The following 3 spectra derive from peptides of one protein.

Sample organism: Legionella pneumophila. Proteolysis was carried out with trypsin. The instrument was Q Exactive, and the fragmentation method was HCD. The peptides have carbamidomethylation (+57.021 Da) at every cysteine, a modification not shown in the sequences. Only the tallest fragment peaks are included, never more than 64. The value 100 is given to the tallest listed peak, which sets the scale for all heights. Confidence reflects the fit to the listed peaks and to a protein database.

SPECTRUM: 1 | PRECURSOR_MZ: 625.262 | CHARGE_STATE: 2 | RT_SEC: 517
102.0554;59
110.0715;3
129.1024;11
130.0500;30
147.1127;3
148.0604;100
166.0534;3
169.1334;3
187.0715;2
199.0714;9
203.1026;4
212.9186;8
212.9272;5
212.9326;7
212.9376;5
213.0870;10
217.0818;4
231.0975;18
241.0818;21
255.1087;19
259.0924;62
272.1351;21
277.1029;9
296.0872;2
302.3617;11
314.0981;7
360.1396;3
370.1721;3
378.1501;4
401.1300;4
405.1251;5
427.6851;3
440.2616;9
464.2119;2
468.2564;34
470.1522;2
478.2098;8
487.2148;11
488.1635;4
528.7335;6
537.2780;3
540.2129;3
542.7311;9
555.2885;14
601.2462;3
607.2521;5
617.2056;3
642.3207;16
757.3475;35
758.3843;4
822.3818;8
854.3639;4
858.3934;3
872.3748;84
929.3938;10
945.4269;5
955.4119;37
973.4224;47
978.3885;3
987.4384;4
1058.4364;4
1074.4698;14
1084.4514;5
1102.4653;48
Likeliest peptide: DRPVSSDDTEE [very high, 99%]
Ions assigned:
102.06  Imm-E
130.05  y1-18
148.06  y1
199.07  internal DT-18
203.10  internal TE-28
213.09  internal TE-18
217.08  internal DT
231.10  internal TE
255.11  b2-17
259.09  y2-18
272.14  b2
277.10  y2
360.14  y3-18
370.17  b7-18^2
378.15  y3
405.13  internal SSDD
427.69  b8-18^2
440.26  a4
468.26  b4
478.21  b9-18^2
487.21  b9^2
537.28  b5-18
542.73  b10-18^2
555.29  b5
601.25  internal PVSSDD
642.32  b6
757.35  b7
854.36  b8-18
872.37  b8
945.43  a9
955.41  b9-18
973.42  b9
978.39  y9
1074.47  a10
1084.45  b10-18
1102.47  b10

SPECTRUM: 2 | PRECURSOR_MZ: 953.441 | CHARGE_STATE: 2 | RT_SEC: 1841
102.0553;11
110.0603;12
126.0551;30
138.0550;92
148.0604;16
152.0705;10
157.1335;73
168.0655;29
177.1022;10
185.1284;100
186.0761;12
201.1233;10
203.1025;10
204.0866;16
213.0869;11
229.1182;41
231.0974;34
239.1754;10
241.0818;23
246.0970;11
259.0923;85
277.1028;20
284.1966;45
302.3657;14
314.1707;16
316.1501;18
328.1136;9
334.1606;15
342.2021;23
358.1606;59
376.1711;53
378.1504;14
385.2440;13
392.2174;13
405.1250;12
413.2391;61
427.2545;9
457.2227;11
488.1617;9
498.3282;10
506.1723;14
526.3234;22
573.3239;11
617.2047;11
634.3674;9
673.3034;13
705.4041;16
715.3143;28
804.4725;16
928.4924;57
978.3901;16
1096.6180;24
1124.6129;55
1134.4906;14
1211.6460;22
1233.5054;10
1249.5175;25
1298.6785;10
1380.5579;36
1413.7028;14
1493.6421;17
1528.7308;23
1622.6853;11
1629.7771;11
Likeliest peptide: AIVELMDRPVSSDDTEE [very high, 99%]
Ions assigned:
102.06  Imm-E
148.06  y1
157.13  a2
185.13  b2
201.12  internal VE-28
203.10  internal TE-28
213.09  internal TE-18
229.12  internal VE
231.10  internal TE
259.09  y2-18
277.10  y2
284.20  b3
342.20  internal IVE
378.15  y3
385.24  a4
405.13  internal SSDD
413.24  b4
498.33  a5
526.32  b5
928.49  b8
978.39  y9
1096.62  a10
1124.61  b10
1134.49  y10
1211.65  b11
1249.52  y11
1298.68  b12
1380.56  y12
1413.70  b13
1493.64  y13
1528.73  b14
1622.69  y14
1629.78  b15

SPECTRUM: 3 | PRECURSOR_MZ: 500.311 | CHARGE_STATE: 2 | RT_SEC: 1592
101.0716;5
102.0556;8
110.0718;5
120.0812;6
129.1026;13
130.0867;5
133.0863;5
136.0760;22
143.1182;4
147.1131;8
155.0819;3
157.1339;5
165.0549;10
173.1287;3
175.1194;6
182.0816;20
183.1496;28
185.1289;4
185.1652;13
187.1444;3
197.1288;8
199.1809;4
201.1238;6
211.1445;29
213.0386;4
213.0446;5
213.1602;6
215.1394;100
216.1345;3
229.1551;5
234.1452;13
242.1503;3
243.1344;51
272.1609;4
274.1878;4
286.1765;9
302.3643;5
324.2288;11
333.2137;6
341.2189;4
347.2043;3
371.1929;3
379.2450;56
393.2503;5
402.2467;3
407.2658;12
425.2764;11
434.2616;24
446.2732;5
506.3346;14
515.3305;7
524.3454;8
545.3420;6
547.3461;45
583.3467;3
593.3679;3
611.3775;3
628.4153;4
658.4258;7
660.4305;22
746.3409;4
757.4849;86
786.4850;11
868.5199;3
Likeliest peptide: IEPLITVSK [very high, 99%]
Ions assigned:
102.06  Imm-E
129.10  y1-18
130.09  y1-17
147.11  y1
173.13  internal TV-28
183.15  internal PL-28
201.12  internal TV
211.14  internal PL
215.14  a2
216.13  y2-18
234.15  y2
243.13  b2
324.23  internal PLI
333.21  y3
379.25  y7^2
425.28  internal PLIT
434.26  y4
524.35  internal PLITV
547.35  y5
611.38  internal PLITVS
660.43  y6
757.48  y7
868.52  y8-18

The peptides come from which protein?
Large ribosomal subunit protein bL17 (rplQ, Q5ZYL7).

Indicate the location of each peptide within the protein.
IEPLITVSK (48-56), AIVELMDRPVSSDDTEE (111-127), DRPVSSDDTEE (117-127).

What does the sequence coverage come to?
The covered part amounts to 26 of 127 residues (20%).